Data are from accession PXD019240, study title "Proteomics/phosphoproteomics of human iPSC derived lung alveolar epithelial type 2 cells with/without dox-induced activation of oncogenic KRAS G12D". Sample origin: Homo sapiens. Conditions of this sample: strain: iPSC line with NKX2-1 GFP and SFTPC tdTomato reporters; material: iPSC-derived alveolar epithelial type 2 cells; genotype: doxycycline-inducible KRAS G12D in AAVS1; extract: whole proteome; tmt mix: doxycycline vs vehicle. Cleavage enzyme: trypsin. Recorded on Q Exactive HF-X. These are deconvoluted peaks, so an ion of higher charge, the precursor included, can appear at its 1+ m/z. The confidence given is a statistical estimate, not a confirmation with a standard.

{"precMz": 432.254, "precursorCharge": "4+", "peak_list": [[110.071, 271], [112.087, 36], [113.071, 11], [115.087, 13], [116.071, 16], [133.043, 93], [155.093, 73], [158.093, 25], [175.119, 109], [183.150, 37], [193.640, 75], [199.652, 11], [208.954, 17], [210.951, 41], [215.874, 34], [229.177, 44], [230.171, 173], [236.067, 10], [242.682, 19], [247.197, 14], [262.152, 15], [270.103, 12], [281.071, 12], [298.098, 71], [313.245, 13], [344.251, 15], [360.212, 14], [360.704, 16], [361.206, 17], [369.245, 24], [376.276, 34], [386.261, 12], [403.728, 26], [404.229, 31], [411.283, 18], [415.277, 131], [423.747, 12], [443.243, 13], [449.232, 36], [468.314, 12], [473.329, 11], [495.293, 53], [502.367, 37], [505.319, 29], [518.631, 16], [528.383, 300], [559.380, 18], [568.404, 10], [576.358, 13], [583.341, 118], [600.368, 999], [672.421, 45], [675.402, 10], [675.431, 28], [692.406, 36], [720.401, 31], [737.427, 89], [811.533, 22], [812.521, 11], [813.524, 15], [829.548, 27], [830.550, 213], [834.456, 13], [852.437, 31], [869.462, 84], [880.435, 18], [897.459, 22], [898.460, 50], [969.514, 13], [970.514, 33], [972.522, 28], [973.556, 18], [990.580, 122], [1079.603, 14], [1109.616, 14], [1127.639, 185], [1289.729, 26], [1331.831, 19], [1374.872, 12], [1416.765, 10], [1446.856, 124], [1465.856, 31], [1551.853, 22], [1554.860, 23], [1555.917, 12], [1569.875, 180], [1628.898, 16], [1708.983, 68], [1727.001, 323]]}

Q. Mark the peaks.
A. {"110.071": "imm. H", "112.087": "imm. R-NH3", "133.043": "imm. C(cam)", "158.093": "y1-NH3+", "175.119": "y1+", "193.640": "b1++", "230.171": "intact tag", "262.152": "y2+", "270.103": "internal-HC[Carbamidomethyl]-CO", "298.098": "internal-HC[Carbamidomethyl]", "360.212": "b4-H2O++", "360.704": "b4-NH3++", "415.277": "y5++", "449.232": "b5++", "468.314": "b2-NH3+", "495.293": "y6++", "568.404": "internal-PIK[TMT6plex]", "583.341": "b3-NH3+", "600.368": "b3+", "720.401": "b4-NH3+", "737.427": "b4+", "811.533": "y5-H2O+", "812.521": "y5-NH3+", "829.548": "y5+", "869.462": "a5+", "880.435": "b5-NH3+", "897.459": "b5+", "1109.616": "y7-NH3+", "1446.856": "b8-H2O+"}

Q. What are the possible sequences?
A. [TMT6plex]-RVDHC[Carbamidomethyl]PIK[TMT6plex]SR [almost certain, 99%]